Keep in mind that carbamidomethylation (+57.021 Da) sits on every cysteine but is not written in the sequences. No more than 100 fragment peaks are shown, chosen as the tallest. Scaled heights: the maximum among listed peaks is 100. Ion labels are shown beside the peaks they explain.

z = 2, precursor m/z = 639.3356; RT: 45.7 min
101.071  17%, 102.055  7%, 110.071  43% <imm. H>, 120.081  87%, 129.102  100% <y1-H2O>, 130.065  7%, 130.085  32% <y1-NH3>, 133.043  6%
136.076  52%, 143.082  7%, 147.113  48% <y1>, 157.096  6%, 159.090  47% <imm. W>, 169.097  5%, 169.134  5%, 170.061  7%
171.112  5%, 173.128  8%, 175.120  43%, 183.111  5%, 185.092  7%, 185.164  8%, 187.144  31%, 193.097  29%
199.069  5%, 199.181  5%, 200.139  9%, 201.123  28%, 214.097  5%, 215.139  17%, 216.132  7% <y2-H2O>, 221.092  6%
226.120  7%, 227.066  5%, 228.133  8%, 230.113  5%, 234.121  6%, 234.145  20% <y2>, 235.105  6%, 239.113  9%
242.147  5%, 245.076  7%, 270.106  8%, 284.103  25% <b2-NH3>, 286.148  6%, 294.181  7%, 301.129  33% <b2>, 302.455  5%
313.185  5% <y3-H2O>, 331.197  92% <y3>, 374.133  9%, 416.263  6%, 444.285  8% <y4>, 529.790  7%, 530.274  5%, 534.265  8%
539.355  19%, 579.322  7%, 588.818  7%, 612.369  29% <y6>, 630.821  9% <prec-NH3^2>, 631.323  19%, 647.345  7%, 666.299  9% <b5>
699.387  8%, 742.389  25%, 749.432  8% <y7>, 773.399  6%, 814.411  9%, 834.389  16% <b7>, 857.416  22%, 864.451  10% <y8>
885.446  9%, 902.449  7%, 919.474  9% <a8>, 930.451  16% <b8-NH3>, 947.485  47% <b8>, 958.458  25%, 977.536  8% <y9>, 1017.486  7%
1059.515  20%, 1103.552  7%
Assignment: WNIDHPAIPSK, 99%
Modified residues: none
Molecular formula: C59H88N16O16
Calculated monoisotopic mass: 1276.6564 Da
Precursor mass error: +0.2 ppm
Backbone bonds with an ion: 8 of 10
Order not shown by the fragments: W1-N2, P6-A7

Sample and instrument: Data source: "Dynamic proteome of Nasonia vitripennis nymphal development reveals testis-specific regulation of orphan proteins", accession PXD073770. In terms of species, the sample is from Nasonia vitripennis. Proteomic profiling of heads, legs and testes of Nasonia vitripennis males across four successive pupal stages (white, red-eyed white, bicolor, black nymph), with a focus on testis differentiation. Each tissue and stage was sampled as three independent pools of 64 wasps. The protein sample was treated with trypsin for digestion. These spectra were measured on Q Exactive HF.